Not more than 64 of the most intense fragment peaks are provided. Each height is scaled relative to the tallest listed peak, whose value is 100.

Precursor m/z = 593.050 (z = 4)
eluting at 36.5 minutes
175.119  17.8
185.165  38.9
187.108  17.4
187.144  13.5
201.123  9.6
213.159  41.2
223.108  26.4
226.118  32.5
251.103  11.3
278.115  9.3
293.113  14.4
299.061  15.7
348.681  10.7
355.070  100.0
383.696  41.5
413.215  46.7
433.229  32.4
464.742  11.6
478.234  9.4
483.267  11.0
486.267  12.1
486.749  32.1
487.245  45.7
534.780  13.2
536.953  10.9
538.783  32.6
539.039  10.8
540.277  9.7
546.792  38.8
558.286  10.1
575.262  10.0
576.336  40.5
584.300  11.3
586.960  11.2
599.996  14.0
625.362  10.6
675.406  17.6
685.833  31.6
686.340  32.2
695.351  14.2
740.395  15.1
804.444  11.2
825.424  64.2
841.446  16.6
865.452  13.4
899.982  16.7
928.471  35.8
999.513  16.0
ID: SVDKQHAVINYDASTDEHLVK
Chance of being right: 0.99
Modified residues: none
Calculated monoisotopic mass: 2368.1659 Da
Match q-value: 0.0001
Protein: Centrosomal protein of 170 kDa (CEP170, Q5SW79)
Protein positions: 38-58
Organism: Homo sapiens
Neutral mass: 2368.171 Da
Residues whose order the peaks leave open: S1-V2, D3-Q5, I9-N10, Y11-D12, E17-K21
Explained peaks: y5 625.362, y6 740.395, y7 841.446, y8 928.471, y8(2+) 464.742, y9 999.513, b2 187.108, b5 558.286, b6 695.351, b7(2+) 383.696, b8 865.452, b8(2+) 433.229, b10(2+) 546.792, b12(2+) 685.833, b5-H2O 540.277, b12(2+) isotope 686.340

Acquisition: Species in the dataset: Homo sapiens and Mus musculus. PSD fractionation (sucrose/Triton/deoxycholate) or antibody immunoprecipitation from cortex lysate; SDS-PAGE, gel slices trypsin-digested, peptides extracted, stage-tip desalting; nanoLC (EASY-nLC1200) on Q Exactive Plus Orbitrap. Sample details: material: fetal cortex; time: third trimester; extract: postsynaptic density fraction. Proteins were proteolysed with trypsin. Precursors were fragmented using HCD.